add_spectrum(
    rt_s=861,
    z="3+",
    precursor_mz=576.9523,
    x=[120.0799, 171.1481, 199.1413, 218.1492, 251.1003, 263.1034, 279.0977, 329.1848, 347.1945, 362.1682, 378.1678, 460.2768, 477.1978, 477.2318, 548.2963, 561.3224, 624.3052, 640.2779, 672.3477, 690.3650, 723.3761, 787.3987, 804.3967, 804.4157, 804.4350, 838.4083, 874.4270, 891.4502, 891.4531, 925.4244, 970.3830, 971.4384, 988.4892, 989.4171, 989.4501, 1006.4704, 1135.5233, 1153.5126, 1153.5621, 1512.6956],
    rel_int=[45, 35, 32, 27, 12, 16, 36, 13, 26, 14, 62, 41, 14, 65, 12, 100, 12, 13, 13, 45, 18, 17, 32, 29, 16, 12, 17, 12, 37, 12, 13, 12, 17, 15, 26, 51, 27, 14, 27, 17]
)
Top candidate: VVYDVFDSNETLEAK
Confidence in the match: 99%
Modified residues: none; Molecular formula: C77H117N17O28; Monoisotopic mass: 1727.8254 Da; Precursor error: +5.6 ppm; Intensity explained: 79%; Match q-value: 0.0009; Neutral mass: 1727.835 Da
Fragment matches: 218.1492 [y2]; 347.1945 [y3]; 460.2768 [y4]; 561.3224 [y5]; 690.3650 [y6]; 804.4157 [y7]; 891.4502 [y8]; 1006.4704 [y9]; 199.1413 [b2]; 477.2318 [b4]; 723.3761 [b6]; 838.4083 [b7]; 925.4244 [b8]; 329.1848 [y3-H2O]; 672.3477 [y6-H2O]; 787.3987 [y7-NH3]; 874.4270 [y8-NH3]; 989.4501 [y9-NH3]; 1135.5233 [y10-H2O]; 1512.6956 [y13-H2O]; 171.1481 [a2]; 251.1003 [YD-CO internal]; 263.1034 [FD internal]; 279.0977 [YD internal]; 362.1682 [DVF internal]; 378.1678 [VYD internal]; 477.1978 [DVFD internal]; 120.0799 [imm(F)]

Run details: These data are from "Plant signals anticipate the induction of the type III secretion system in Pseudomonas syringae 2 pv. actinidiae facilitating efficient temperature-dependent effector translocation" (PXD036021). The sample under study is from Pseudomonas syringae. Protein digestion was performed with trypsin. Acquisition was done on TripleTOF 5600.